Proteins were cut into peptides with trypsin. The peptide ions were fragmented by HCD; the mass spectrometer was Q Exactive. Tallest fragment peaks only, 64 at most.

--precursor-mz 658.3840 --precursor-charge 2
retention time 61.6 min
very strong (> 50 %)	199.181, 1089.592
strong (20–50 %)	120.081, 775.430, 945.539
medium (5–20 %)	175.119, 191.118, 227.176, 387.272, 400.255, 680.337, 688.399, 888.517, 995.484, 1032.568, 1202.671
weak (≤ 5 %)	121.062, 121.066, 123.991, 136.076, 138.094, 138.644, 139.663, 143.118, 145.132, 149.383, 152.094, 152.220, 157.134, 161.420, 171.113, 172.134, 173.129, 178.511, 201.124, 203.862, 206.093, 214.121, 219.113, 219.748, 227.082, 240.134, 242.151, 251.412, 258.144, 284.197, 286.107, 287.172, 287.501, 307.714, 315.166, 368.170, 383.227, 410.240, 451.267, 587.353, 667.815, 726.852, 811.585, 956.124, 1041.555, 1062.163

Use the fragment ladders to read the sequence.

Precursor (2+) at m/z 658.3840: neutral mass 1314.753 Da.

y ions in order from the C-terminus, measured from water plus a proton (19.018):
y1 175.119: +156.101 = R
y3 387.272: +212.153 = a gap that may be L/I + V (this step gives no order)
y5 587.353: +200.081 = a gap that may be A + E, or C + P (this step gives no order)
y6 688.399: +101.046 = T
y7 775.430: +87.031 = S
y8 888.517: +113.087 = L/I
y9 945.539: +57.022 = G
y10 1032.568: +87.029 = S
y11 1089.592: +57.024 = G
y12 1202.671: +113.079 = L/I
Whole peptide (MH+) minus the last y ion: 113.09 = L/I

b-ion series, N-terminus onward, starting at 1.007 (a proton):
b2 227.176: +226.169 = perhaps L/I + L/I
b3 284.197: +57.021 = G

Partial sequence: LLGSGLST[200.081 Da][212.153 Da]R. I and L are not distinguished.

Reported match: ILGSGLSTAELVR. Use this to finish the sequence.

Gap 200.081 -> AE (200.080)
Gap 212.153 -> LV (212.152)
The peptide's calculated mass is 1314.751 Da.

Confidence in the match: firm
Identified fragments:
internal-LG-CO: 143.118
internal-LG: 171.113
internal-LS-CO: 173.129
y1: 175.119
a2: 199.181
internal-LS: 201.124
b2: 227.176
internal-LGS-H2O: 240.134
internal-LGS: 258.144
b3: 284.197
internal-LGSG: 315.166
y3: 387.272
b5-H2O: 410.240
y5: 587.353
y6: 688.399
y7: 775.430
y8: 888.517
y9: 945.539
y10: 1032.568
y11: 1089.592
y12: 1202.671